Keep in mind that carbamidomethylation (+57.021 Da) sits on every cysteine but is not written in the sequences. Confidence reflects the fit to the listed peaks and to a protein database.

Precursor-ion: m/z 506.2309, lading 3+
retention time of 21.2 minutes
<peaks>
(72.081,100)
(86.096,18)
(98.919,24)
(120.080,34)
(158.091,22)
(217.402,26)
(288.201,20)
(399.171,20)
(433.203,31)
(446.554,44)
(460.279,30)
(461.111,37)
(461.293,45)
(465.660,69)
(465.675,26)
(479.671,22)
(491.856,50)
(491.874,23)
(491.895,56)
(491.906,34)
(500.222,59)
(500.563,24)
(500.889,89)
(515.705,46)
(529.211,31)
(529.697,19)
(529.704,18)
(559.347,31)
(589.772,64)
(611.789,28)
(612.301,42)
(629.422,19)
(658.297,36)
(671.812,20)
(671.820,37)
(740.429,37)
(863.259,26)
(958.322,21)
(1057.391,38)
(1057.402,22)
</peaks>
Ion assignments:
y2 +IR	288.201
y4 +TA	460.279
y5 +V	559.347
y10++	611.789
b7	958.322
b8 +V	1057.402
y1-NH3	158.091
p-H2O+++	500.222
p-NH3+++	500.563
imm(V)	72.081
imm(L/I)	86.096
Suggested sequence: MYLGYEYVTAIR + a calcium ion in place of two protons (+37.947 Da) (site open)
Probability: 30%
Alternatives: n/a

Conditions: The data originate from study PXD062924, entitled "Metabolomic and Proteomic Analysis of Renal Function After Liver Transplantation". Species of origin: Homo sapiens. Experimental condition: run type: pooled QC; method: iterative MS/MS, 8 µl injection, HSA/immunoglobulin depleted. For digestion, trypsin was used. Fragmented by CID.